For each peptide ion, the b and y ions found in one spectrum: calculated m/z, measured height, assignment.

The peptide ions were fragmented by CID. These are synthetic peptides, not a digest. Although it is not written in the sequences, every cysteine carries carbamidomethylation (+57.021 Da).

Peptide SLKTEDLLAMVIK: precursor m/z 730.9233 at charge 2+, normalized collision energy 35
260.197 ... 54 <y2>
329.218 ... 43 <b3>
337.671 ... 1 <b6 2+>
337.717 ... 1 <y6 2+>
359.265 ... 58 <y3>
394.213 ... 18 <b7 2+>
394.259 ... 18 <y7 2+>
430.266 ... 80 <b4>
451.773 ... 7 <y8 2+>
486.274 ... 27 <b9 2+>
490.306 ... 98 <y4>
516.294 ... 10 <y9 2+>
551.794 ... 31 <b10 2+>
559.309 ... 81 <b5>
561.343 ... 164 <y5>
601.328 ... 40 <b11 2+>
630.865 ... 999 <y11 2+>
674.336 ... 314 <b6>
674.427 ... 314 <y6>
687.407 ... 64 <y12 2+>
787.420 ... 304 <b7>
787.511 ... 304 <y7>
900.504 ... 79 <b8>
902.538 ... 214 <y8>
971.541 ... 97 <b9>
1031.581 ... 348 <y9>
1102.581 ... 97 <b10>
1132.628 ... 744 <y10>
1201.650 ... 165 <b11>
1260.723 ... 87 <y11>
1314.734 ... 93 <b12>
1373.807 ... 1 <y12>

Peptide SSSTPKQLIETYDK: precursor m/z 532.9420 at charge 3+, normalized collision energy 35
147.113 ... 1 <y1>
175.071 ... 68 <b2>
213.105 ... 6 <y3 2+>
262.103 ... 37 <b3>
262.140 ... 37 <y2>
263.629 ... 12 <y4 2+>
328.150 ... 49 <y5 2+>
358.682 ... 42 <b7 2+>
363.151 ... 32 <b4>
384.692 ... 161 <y6 2+>
415.224 ... 272 <b8 2+>
425.203 ... 87 <y3>
441.234 ... 86 <y7 2+>
460.204 ... 20 <b5>
471.766 ... 444 <b9 2+>
505.264 ... 61 <y8 2+>
526.251 ... 213 <y4>
536.288 ... 4 <b10 2+>
569.311 ... 15 <y9 2+>
586.812 ... 100 <b11 2+>
588.299 ... 57 <b6>
617.838 ... 302 <y10 2+>
655.293 ... 999 <y5>
668.343 ... 142 <b12 2+>
668.361 ... 142 <y11 2+>
711.877 ... 739 <y12 2+>
716.357 ... 187 <b7>
725.857 ... 56 <b13 2+>
755.393 ... 39 <y13 2+>
768.377 ... 205 <y6>
829.441 ... 389 <b8>
881.461 ... 70 <y7>
942.525 ... 58 <b9>
1009.520 ... 4 <y8>
1071.568 ... 3 <b10>
1137.615 ... 1 <y9>
1172.616 ... 1 <b11>

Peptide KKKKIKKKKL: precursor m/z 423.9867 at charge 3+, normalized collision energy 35
129.102 ... 97 <b2 2+>
132.102 ... 17 <y1>
257.197 ... 69 <b2>
260.197 ... 46 <y2>
313.739 ... 32 <b5 2+>
322.745 ... 43 <y5 2+>
377.787 ... 73 <b6 2+>
379.287 ... 133 <y6 2+>
385.292 ... 94 <b3>
388.292 ... 39 <y3>
441.834 ... 209 <b7 2+>
443.334 ... 76 <y7 2+>
505.882 ... 218 <b8 2+>
507.382 ... 227 <y8 2+>
513.387 ... 32 <b4>
516.387 ... 78 <y4>
569.929 ... 405 <b9 2+>
571.429 ... 999 <y9 2+>
626.471 ... 55 <b5>
644.482 ... 49 <y5>
754.566 ... 43 <b6>
757.566 ... 8 <y6>
882.661 ... 29 <b7>
885.661 ... 12 <y7>
1010.756 ... 6 <b8>

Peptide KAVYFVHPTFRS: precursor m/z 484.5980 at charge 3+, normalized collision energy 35
200.139 ... 14 <b2>
205.113 ... 1 <y3 2+>
262.151 ... 6 <y2>
299.208 ... 15 <b3>
304.164 ... 345 <y5 2+>
305.173 ... 119 <b5 2+>
372.693 ... 159 <y6 2+>
409.219 ... 102 <y3>
422.227 ... 31 <y7 2+>
423.237 ... 286 <b7 2+>
462.271 ... 13 <b4>
471.763 ... 6 <b8 2+>
495.761 ... 101 <y8 2+>
510.267 ... 106 <y4>
522.287 ... 8 <b9 2+>
577.293 ... 241 <y9 2+>
595.821 ... 3 <b10 2+>
607.320 ... 999 <y5>
609.340 ... 95 <b5>
626.827 ... 434 <y10 2+>
662.346 ... 980 <y11 2+>
673.872 ... 26 <b11 2+>
708.408 ... 242 <b6>
744.379 ... 185 <y6>
843.447 ... 43 <y7>
845.467 ... 144 <b7>
990.516 ... 23 <y8>
1153.579 ... 7 <y9>

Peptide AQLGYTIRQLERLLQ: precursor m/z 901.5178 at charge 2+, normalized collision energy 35
260.160 ... 5 <y2>
313.187 ... 52 <b3>
370.208 ... 24 <b4>
373.245 ... 10 <y3>
450.269 ... 7 <y7 2+>
452.256 ... 10 <b8 2+>
516.285 ... 38 <b9 2+>
528.320 ... 77 <y8 2+>
529.346 ... 683 <y4>
533.272 ... 67 <b5>
584.862 ... 138 <y9 2+>
634.320 ... 49 <b6>
635.385 ... 63 <y10 2+>
637.349 ... 75 <b11 2+>
658.388 ... 120 <y5>
715.399 ... 999 <b12 2+>
745.428 ... 137 <y12 2+>
747.404 ... 52 <b7>
771.472 ... 433 <y6>
771.941 ... 433 <b13 2+>
801.970 ... 167 <y13 2+>
828.483 ... 918 <b14 2+>
899.531 ... 1 <y7>
903.505 ... 44 <b8>
1031.563 ... 101 <b9>
1055.632 ... 32 <y8>
1144.647 ... 217 <b10>
1168.716 ... 18 <y9>
1269.764 ... 29 <y10>
1273.690 ... 747 <b11>
1429.791 ... 33 <b12>
1432.827 ... 13 <y11>
1489.849 ... 6 <y12>
1542.875 ... 18 <b13>
1602.933 ... 2 <y13>
1655.959 ... 8 <b14>
1730.991 ... 2 <y14>

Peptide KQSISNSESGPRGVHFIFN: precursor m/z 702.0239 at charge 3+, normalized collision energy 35
229.142 ... 3 <b4 2+>
257.161 ... 18 <b2>
280.129 ... 45 <y2>
339.174 ... 2 <y5 2+>
344.193 ... 4 <b3>
373.196 ... 8 <b7 2+>
393.213 ... 15 <y3>
417.219 ... 1 <y7 2+>
457.277 ... 13 <b4>
481.233 ... 8 <b9 2+>
495.269 ... 5 <y8 2+>
509.744 ... 9 <b10 2+>
540.282 ... 24 <y4>
543.796 ... 8 <y9 2+>
544.309 ... 8 <b5>
558.270 ... 5 <b11 2+>
636.321 ... 29 <b12 2+>
658.352 ... 548 <b6>
664.831 ... 262 <b13 2+>
677.341 ... 38 <y5>
680.344 ... 67 <y12 2+>
714.365 ... 108 <b14 2+>
723.860 ... 19 <y13 2+>
745.384 ... 11 <b7>
776.409 ... 10 <y6>
782.895 ... 668 <b15 2+>
824.397 ... 76 <y15 2+>
833.430 ... 13 <y7>
856.429 ... 476 <b16 2+>
874.427 ... 151 <b8>
880.939 ... 59 <y16 2+>
912.971 ... 999 <b17 2+>
924.455 ... 437 <y17 2+>
961.458 ... 23 <b9>
986.505 ... 81 <b18 2+>
988.485 ... 404 <y18 2+>
989.532 ... 159 <y8>
1018.480 ... 6 <b10>
1086.584 ... 6 <y9>
1115.533 ... 1 <b11>
1143.606 ... 7 <y10>
1230.638 ... 4 <y11>
1271.634 ... 2 <b12>
1359.680 ... 2 <y12>
1427.724 ... 1 <b14>
1446.712 ... 1 <y13>
1564.783 ... 1 <b15>

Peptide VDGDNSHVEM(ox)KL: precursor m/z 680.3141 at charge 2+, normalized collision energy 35
215.103 ... 12 <b2>
260.197 ... 35 <y2>
272.124 ... 3 <b3>
387.151 ... 43 <b4>
407.232 ... 132 <y3>
430.221 ... 10 <y7 2+>
477.202 ... 1 <b9 2+>
487.242 ... 32 <y8 2+>
501.194 ... 24 <b5>
536.275 ... 96 <y4>
544.756 ... 13 <y9 2+>
573.266 ... 999 <y10 2+>
588.226 ... 14 <b6>
614.767 ... 242 <b11 2+>
630.780 ... 124 <y11 2+>
635.343 ... 114 <y5>
725.285 ... 102 <b7>
772.402 ... 79 <y6>
824.353 ... 210 <b8>
859.434 ... 50 <y7>
953.396 ... 181 <b9>
973.477 ... 70 <y8>
1088.504 ... 5 <y9>
1100.431 ... 159 <b10>
1145.526 ... 29 <y10>
1228.526 ... 3 <b11>

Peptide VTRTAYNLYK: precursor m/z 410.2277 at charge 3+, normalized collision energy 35
147.113 ... 15 <y1>
201.123 ... 21 <b2>
212.134 ... 3 <y3 2+>
229.640 ... 7 <b4 2+>
265.158 ... 31 <b5 2+>
269.155 ... 18 <y4 2+>
310.176 ... 56 <y2>
346.690 ... 38 <b6 2+>
350.687 ... 73 <y5 2+>
357.224 ... 13 <b3>
386.205 ... 8 <y6 2+>
403.711 ... 19 <b7 2+>
423.260 ... 78 <y3>
458.272 ... 9 <b4>
460.253 ... 26 <b8 2+>
514.780 ... 273 <y8 2+>
529.309 ... 74 <b5>
537.303 ... 162 <y4>
541.785 ... 5 <b9 2+>
565.304 ... 999 <y9 2+>
692.373 ... 28 <b6>
700.366 ... 68 <y5>
771.404 ... 2 <y6>
806.416 ... 11 <b7>
872.451 ... 1 <y7>
919.500 ... 9 <b8>

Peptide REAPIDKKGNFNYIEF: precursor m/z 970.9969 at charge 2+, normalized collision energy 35
286.151 ... 21 <b2>
295.129 ... 1 <y2>
357.188 ... 38 <b3>
408.213 ... 3 <y3>
454.241 ... 12 <b4>
555.307 ... 4 <b10 2+>
566.277 ... 1 <y9 2+>
567.325 ... 95 <b5>
571.276 ... 7 <y4>
628.841 ... 28 <b11 2+>
630.325 ... 10 <y10 2+>
682.352 ... 999 <b6>
685.319 ... 50 <y5>
685.862 ... 50 <b12 2+>
767.394 ... 286 <b13 2+>
810.447 ... 218 <b7>
823.936 ... 854 <b14 2+>
828.425 ... 8 <y14 2+>
832.388 ... 12 <y6>
888.457 ... 929 <b15 2+>
892.946 ... 8 <y15 2+>
938.542 ... 273 <b8>
946.430 ... 9 <y7>
995.563 ... 28 <b9>
1003.452 ... 26 <y8>
1109.606 ... 43 <b10>
1131.547 ... 134 <y9>
1256.675 ... 64 <b11>
1259.642 ... 540 <y10>
1370.718 ... 30 <b12>
1374.669 ... 35 <y11>
1487.753 ... 1 <y12>
1533.781 ... 4 <b13>
1584.806 ... 24 <y13>
1646.865 ... 5 <b14>
1655.843 ... 21 <y14>
1775.907 ... 1 <b15>
1784.885 ... 4 <y15>

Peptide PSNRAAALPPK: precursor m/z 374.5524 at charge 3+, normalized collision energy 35
147.113 ... 88 <y1>
171.113 ... 20 <y3 2+>
185.092 ... 51 <b2>
227.655 ... 49 <y4 2+>
228.122 ... 67 <b4 2+>
244.166 ... 107 <y2>
263.640 ... 63 <b5 2+>
299.135 ... 166 <b3>
299.159 ... 166 <b6 2+>
334.677 ... 217 <b7 2+>
341.218 ... 565 <y3>
391.219 ... 460 <b8 2+>
412.261 ... 33 <y8 2+>
439.746 ... 441 <b9 2+>
454.302 ... 89 <y4>
455.236 ... 60 <b4>
469.283 ... 270 <y9 2+>
488.272 ... 230 <b10 2+>
512.799 ... 999 <y10 2+>
525.340 ... 86 <y5>
526.273 ... 55 <b5>
596.377 ... 25 <y6>
597.310 ... 79 <b6>
667.414 ... 20 <y7>
668.347 ... 136 <b7>
781.432 ... 199 <b8>
878.484 ... 2 <b9>

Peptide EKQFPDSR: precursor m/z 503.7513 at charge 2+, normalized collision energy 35
175.119 ... 159 <y1>
237.619 ... 37 <y4 2+>
258.145 ... 350 <b2>
262.151 ... 999 <y2>
267.140 ... 15 <b4 2+>
311.153 ... 22 <y5 2+>
315.666 ... 28 <b5 2+>
373.179 ... 110 <b6 2+>
375.182 ... 150 <y6 2+>
377.178 ... 57 <y3>
386.203 ... 64 <b3>
439.230 ... 697 <y7 2+>
474.231 ... 683 <y4>
533.272 ... 110 <b4>
621.299 ... 404 <y5>
630.325 ... 46 <b5>
745.352 ... 452 <b6>
749.358 ... 919 <y6>
832.384 ... 68 <b7>
877.453 ... 231 <y7>

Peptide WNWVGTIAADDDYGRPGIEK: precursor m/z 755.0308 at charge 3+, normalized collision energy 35
272.160 ... 1 <y5 2+>
276.155 ... 1 <y2>
301.130 ... 114 <b2>
350.211 ... 1 <y6 2+>
378.722 ... 2 <y7 2+>
389.239 ... 3 <y3>
446.261 ... 1 <y4>
460.253 ... 29 <y8 2+>
487.209 ... 147 <b3>
517.767 ... 13 <y9 2+>
543.314 ... 21 <y5>
575.280 ... 27 <y10 2+>
586.277 ... 86 <b4>
632.794 ... 36 <y11 2+>
643.299 ... 16 <b5>
699.415 ... 7 <y6>
703.831 ... 146 <y13 2+>
760.373 ... 24 <y14 2+>
810.897 ... 127 <y15 2+>
857.430 ... 10 <b7>
860.889 ... 7 <b15 2+>
888.942 ... 999 <y17 2+>
919.500 ... 21 <y8>
928.468 ... 6 <b8>
994.469 ... 6 <b18 2+>
999.505 ... 3 <b9>
1034.526 ... 8 <y9>
1058.990 ... 36 <b19 2+>
1114.532 ... 1 <b10>
1149.553 ... 4 <y10>
1264.580 ... 4 <y11>
1335.618 ... 3 <y12>
1344.585 ... 5 <b12>
1406.655 ... 2 <y13>
1519.739 ... 1 <y14>
1817.824 ... 1 <b16>

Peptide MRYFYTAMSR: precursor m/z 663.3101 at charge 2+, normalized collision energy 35
262.151 ... 27 <y2>
283.142 ... 17 <y5 2+>
288.149 ... 129 <b2>
393.191 ... 8 <y3>
431.699 ... 29 <b6 2+>
438.208 ... 33 <y7 2+>
451.212 ... 481 <b3>
464.229 ... 14 <y4>
467.218 ... 12 <b7 2+>
519.739 ... 74 <y8 2+>
565.276 ... 49 <y5>
576.254 ... 999 <b9 2+>
598.281 ... 127 <b4>
728.340 ... 97 <y6>
761.344 ... 55 <b5>
875.408 ... 95 <y7>
1038.471 ... 114 <y8>
1064.469 ... 2 <b8>
1151.501 ... 138 <b9>